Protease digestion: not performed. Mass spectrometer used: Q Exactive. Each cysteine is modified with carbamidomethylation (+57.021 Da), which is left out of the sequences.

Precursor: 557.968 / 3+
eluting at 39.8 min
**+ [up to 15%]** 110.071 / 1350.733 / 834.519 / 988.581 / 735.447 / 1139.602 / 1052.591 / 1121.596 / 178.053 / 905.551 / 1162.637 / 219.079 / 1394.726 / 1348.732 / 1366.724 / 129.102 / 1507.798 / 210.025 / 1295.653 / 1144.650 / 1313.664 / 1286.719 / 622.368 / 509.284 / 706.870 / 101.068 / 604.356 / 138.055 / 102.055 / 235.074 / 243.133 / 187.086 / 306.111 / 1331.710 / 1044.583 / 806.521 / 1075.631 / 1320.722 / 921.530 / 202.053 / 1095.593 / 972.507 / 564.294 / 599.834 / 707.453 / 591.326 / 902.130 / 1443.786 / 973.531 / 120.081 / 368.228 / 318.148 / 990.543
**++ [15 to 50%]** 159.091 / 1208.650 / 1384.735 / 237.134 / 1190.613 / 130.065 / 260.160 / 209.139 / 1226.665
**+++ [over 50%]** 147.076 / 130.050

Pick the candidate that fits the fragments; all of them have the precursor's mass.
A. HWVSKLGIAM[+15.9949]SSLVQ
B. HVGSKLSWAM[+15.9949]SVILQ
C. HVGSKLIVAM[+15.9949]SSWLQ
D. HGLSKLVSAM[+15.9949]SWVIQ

C, namely HVGSKLIVAM[+15.9949]SSWLQ. b and y ion matches: 6 for A, 6 for B, 12 for C and 7 for D.

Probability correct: 99%
Ions assigned: 110.071 imm(H); 130.050 y1-NH3; 147.076 y1; 159.091 imm(W); 209.139 a2; 219.079 internal AM[+15.9949]; 235.074 internal M[+15.9949]S; 237.134 b2; 243.133 y2-NH3; 260.160 y2; 306.111 internal AM[+15.9949]S; 318.148 internal VAM[+15.9949]; 368.228 b7^2+; 509.284 b5; 604.356 b6-H2O; 622.368 b6; 706.870 b13^2+; 707.453 a7; 735.447 b7; 806.521 a8; 834.519 b8; 905.551 b9; 1052.591 b10; 1075.631 b11-CH4SO; 1121.596 b11-H2O; 1208.650 b12-H2O; 1226.665 b12; 1348.732 b13-CH4SO; 1394.726 b13-H2O; 1507.798 b14-H2O